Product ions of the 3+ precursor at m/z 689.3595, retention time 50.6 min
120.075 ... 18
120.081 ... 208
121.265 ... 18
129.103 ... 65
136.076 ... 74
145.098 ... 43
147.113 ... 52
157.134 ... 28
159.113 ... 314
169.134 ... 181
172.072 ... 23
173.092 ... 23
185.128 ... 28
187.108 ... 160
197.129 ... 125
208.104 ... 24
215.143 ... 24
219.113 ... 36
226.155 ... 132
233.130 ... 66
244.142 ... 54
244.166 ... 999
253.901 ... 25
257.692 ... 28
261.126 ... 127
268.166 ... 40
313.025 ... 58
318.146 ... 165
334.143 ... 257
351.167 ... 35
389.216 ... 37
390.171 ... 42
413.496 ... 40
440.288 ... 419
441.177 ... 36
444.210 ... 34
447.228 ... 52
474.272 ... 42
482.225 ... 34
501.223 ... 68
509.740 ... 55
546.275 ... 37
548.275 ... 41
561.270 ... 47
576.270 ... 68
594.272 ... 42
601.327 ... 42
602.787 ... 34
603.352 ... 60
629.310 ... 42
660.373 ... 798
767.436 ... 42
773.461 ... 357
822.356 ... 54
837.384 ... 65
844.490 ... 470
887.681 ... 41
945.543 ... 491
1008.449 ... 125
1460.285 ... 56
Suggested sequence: SVM(ox)LENFGNLTALGYPVPK - near certain, 99%
Modifications: oxidation on M3; Formula: C94H148N22O28S; Calculated mass: 2065.0554 Da; Bonds covered: 14 of 18; Taxon: Homo sapiens
Annotation:
mz,ion
120.081,imm(F)
129.103,y1-H2O
136.076,imm(Y)
145.098,int. TA-CO
147.113,y1
157.134,int. AL-CO
159.113,a2
169.134,int. PV-CO
172.072,int. GN
173.092,int. TA
185.128,int. AL
187.108,b2
197.129,int. PV
226.155,y2-H2O
233.130,int. M(ox)L-CO
244.166,y2
261.126,int. M(ox)L
318.146,int. GYP
334.143,b3
390.171,int. M(ox)LE
440.288,y4
447.228,b4
548.275,a5
576.270,b5
603.352,y5
660.373,y6
773.461,y7
837.384,b7
844.490,y8
945.543,y9
1008.449,b9

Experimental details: Source organism: Homo sapiens. Proteins were cut into peptides with trypsin. Frag. method: HCD.